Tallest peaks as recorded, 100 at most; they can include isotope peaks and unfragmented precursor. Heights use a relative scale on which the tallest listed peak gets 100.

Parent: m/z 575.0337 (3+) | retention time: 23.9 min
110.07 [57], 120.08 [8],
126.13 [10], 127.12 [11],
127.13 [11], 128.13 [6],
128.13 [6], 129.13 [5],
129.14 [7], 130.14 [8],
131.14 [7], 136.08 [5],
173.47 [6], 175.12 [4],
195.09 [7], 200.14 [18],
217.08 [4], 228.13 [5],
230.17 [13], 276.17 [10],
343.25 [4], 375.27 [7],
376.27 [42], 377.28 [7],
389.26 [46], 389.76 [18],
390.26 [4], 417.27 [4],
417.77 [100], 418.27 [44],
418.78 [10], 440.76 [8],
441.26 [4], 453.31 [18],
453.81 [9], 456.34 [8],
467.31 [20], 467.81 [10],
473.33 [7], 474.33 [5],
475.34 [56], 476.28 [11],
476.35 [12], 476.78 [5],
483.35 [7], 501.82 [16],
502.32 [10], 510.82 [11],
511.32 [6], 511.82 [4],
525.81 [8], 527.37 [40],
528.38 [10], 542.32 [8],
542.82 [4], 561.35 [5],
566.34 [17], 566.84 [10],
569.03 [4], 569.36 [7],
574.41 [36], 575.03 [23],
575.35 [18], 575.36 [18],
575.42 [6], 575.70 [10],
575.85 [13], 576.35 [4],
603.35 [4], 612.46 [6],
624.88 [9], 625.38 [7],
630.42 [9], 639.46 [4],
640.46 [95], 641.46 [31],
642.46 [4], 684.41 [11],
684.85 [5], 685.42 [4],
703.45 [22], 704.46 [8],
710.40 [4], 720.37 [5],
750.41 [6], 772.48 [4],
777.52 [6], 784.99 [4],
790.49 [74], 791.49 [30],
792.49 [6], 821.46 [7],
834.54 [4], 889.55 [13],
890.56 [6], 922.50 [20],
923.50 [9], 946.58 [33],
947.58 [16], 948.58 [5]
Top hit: [TMT6plex]-LIALHGVSEVVK[TMT6plex]
Reliability: almost certain, 99%
Mods: a TMT 6/10/11-plex tag on the N-terminus and a TMT 6/10/11-plex tag on K12
Monoisotopic mass: 1722.0809 Da
Precursor mass error: -1.0 ppm
Share of listed intensity explained: 75%
Bond coverage: 10 of 11
Measured neutral mass: 1722.079 Da
Labelled peaks: 110.07 [immonium H], 126.13 [reporter], 127.12 [reporter], 127.13 [reporter], 128.13 [reporter], 128.13 [reporter], 129.13 [reporter], 129.14 [reporter], 130.14 [reporter], 131.14 [reporter], 195.09 [int(HG)], 217.08 [int(SE)], 230.17 [tag ion], 343.25 [b1], 376.27 [y1], 377.28 [y1 M+1], 389.26 [b5++], 389.76 [b5++ M+1], 390.26 [b5++ M+2], 417.77 [b6++], 418.27 [b6++ M+1], 418.78 [b6++ M+2], 456.34 [b2], 467.31 [b7++], 467.81 [b7++ M+1], 475.34 [y2], 476.35 [y2 M+1], 501.82 [b8-H2O++], 502.32 [b8-H2O++ M+1], 510.82 [b8++], 511.32 [b8++ M+1], 527.37 [b3], 528.38 [b3 M+1], 542.32 [y8++], 542.82 [y8++ M+1], 566.34 [b9-H2O++], 566.84 [b9-H2O++ M+1], 569.03 [parent-H2O+++], 569.36 [parent-H2O+++ M+1], 575.03 [parent+++], 612.46 [a4], 624.88 [b10++], 625.38 [b10++ M+1], 640.46 [b4], 641.46 [b4 M+1], 642.46 [b4 M+2], 703.45 [y4], 704.46 [y4 M+1], 772.48 [y5-H2O], 777.52 [b5], 790.49 [y5], 791.49 [y5 M+1], 792.49 [y5 M+2], 834.54 [b6], 889.55 [y6], 890.56 [y6 M+1], 946.58 [y7], 947.58 [y7 M+1], 948.58 [y7 M+2]

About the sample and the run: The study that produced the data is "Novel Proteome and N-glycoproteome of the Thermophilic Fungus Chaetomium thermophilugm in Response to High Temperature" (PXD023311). The sample was prepared from Thermochaetoides thermophila. Experimental condition: strain: CGMCC 3.17990; material: mycelium; medium: CCM medium; time: 3 days growth; temperature: 30, 50 and 55 °C mixed in one TMT set; fraction: 1. Proteins were digested with trypsin. Instrument: Q Exactive Plus, HCD.